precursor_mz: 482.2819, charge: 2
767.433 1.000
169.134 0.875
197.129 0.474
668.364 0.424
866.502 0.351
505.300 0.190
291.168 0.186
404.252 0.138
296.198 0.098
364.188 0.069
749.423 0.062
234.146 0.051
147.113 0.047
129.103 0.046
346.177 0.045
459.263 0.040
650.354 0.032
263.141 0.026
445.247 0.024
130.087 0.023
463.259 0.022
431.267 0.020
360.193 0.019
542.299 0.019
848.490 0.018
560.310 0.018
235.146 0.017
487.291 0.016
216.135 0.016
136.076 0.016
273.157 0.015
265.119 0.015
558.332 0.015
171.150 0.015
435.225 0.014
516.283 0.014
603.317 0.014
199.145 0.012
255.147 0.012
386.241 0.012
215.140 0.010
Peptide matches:
1. VVPYTSAVK, 0.99
Modified residues: none
Formula: C45H74N10O13
Monoisotopic mass: 962.5437 Da
Explained intensity: 26%
From protein: Major head protein (DVU_0200, Q727I6)
Residues: 50-58
Precursor neutral mass: 962.549 Da
Order not fixed by the main ion series: S6-V8
Fragment matches:
129.103: y(1)-H2O
130.087: y(1)-NH3
136.076: imm. Y
147.113: y(1)
171.150: a(2)
199.145: b(2)
296.198: b(3)
360.193: internal-VPY
386.241: y(4)-H2O
404.252: y(4)
431.267: a(4)
459.263: b(4)
487.291: y(5)-H2O
505.300: y(5)
542.299: b(5)-H2O
560.310: b(5)
650.354: y(6)-H2O
668.364: y(6)

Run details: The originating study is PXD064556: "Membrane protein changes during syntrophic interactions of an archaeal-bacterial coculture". The study covers Nitratidesulfovibrio vulgaris str. Hildenborough and Methanococcus maripaludis S2. The sample: material: whole cells; medium: CCMA medium, anaerobic, 37 °C; time: stationary phase. Proteins were subjected to digestion with trypsin. Fragment spectra were generated by HCD and measured on Orbitrap Exploris 480.